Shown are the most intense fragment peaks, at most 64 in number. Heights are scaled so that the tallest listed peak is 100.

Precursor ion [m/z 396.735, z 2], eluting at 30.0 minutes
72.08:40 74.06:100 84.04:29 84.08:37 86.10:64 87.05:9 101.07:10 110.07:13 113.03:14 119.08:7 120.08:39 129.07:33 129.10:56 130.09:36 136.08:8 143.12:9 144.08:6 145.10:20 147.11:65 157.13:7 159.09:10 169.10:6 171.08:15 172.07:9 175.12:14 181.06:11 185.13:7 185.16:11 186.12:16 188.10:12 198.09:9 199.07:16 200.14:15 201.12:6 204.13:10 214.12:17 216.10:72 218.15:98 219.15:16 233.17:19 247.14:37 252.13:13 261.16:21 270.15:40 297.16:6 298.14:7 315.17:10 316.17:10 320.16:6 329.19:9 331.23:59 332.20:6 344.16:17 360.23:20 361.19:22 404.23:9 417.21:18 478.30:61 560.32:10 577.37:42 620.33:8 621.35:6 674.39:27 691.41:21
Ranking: {"TNVFLAK": "99%"}
Modifications: none
Formula: C37H61N9O10
Cleavages seen: 6 of 6
Precursor neutral mass: 791.455 Da
Peak assignments: 72.08 -> immonium V, 74.06 -> a1, 84.08 -> immonium K-NH3, 86.10 -> immonium L/I, 87.05 -> immonium N, 120.08 -> immonium F, 129.10 -> y1-H2O, 130.09 -> y1-NH3, 147.11 -> y1, 157.13 -> int. LA-CO, 185.13 -> int. LA, 186.12 -> int. NV-CO, 188.10 -> a2, 198.09 -> b2-H2O, 199.07 -> b2-NH3, 200.14 -> y2-H2O, 201.12 -> y2-NH3, 214.12 -> int. NV, 216.10 -> b2, 218.15 -> y2, 219.15 -> int. VF-CO, 233.17 -> int. FL-CO, 247.14 -> int. VF, 261.16 -> int. FL, 297.16 -> b3-H2O, 298.14 -> b3-NH3, 315.17 -> b3, 331.23 -> y3, 332.20 -> int. FLA, 360.23 -> int. VFL, 361.19 -> int. NVF, 478.30 -> y4, 577.37 -> y5, 674.39 -> y6-NH3, 691.41 -> y6

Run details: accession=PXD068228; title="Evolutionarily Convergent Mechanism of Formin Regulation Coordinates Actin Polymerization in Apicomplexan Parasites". Sample from Toxoplasma gondii ME49. Enzyme: trypsin. Mass spectrometer used: Orbitrap Eclipse.